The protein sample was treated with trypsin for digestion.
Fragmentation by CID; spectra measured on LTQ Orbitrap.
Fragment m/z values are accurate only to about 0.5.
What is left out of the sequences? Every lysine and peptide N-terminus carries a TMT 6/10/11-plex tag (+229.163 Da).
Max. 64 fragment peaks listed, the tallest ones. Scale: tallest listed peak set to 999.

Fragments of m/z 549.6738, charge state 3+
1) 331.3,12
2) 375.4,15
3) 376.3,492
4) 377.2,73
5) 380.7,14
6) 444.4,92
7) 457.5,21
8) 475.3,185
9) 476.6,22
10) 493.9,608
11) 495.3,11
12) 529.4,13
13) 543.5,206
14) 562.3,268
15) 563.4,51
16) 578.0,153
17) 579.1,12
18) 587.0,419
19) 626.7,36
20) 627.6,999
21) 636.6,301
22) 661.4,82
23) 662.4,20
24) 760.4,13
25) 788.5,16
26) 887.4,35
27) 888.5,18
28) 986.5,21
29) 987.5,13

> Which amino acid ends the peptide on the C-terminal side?
It is lysine (K).

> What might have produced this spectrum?
SSSSPLVVVSVK
Reliability: 99%

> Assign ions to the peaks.
- y1, 376.3
- y1 iso1, 377.2
- b7++, 444.4
- y2, 475.3
- b8++, 493.9
- b9++, 543.5
- y3, 562.3
- y3 iso1, 563.4
- b10-H2O++, 578.0
- b10++, 587.0
- b11-H2O++, 627.6
- b11++, 636.6
- y4, 661.4
- y4 iso1, 662.4
- y5, 760.4
- b7, 887.4
- b7 iso1, 888.5
- b8, 986.5
- b8 iso1, 987.5

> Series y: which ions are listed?
y1, y2, y3, y4 and y5.

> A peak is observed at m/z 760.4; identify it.
Ion: y5. m/z: 760.4. Corresponds to the last 5 residues (VVSVK), charge 1+.

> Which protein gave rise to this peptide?
RAD51-associated protein 1 (RAD51AP1, Q96B01), residues 315 to 326.

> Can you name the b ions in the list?
b7, b8, b9, b10 and b11.